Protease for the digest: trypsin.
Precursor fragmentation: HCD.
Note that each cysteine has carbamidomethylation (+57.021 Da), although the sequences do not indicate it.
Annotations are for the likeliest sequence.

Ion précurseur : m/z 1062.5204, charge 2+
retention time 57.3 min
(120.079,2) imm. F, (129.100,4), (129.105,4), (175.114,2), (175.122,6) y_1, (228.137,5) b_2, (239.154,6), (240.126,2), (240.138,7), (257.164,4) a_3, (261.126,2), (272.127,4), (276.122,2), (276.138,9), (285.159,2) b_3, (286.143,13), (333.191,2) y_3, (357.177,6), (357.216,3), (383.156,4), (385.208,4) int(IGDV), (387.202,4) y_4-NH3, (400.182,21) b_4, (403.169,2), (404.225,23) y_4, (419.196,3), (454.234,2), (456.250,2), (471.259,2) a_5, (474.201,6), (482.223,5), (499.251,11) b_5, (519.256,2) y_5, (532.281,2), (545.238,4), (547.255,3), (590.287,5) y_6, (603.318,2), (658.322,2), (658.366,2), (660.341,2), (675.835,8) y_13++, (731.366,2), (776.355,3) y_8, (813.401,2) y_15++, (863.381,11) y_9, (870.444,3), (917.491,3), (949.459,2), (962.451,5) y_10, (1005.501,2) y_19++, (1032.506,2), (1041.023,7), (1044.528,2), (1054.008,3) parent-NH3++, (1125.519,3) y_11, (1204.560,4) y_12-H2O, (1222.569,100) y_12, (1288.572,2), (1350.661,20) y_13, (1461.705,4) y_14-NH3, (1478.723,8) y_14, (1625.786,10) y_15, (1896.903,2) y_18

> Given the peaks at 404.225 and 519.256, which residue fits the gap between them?
Gap: 115.031 | Match: aspartate (D) | Residue mass: 115.027

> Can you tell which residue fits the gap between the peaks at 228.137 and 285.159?
With a residue mass of 57.021, glycine (G) matches the gap of 57.022.

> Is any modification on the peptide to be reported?
Yes, as follows: carbamylation on the N-terminus.

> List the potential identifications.
(+43.01)-AIGDVFQKPYVSGEADAASR
Conf.: 99%

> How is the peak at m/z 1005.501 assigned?
m/z 1005.501 = y_19++; the last 19 residues (IGDVFQKPYVSGEADAASR), charge 2+.

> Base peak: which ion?
m/z 1222.569 is identified as y_12, representing the last 12 residues (PYVSGEADAASR), charge 1+.

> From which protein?
Protein phosphatase 1F (PPM1F, P49593), residues 327 to 346.

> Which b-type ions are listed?
b2, b3, b4 and b5.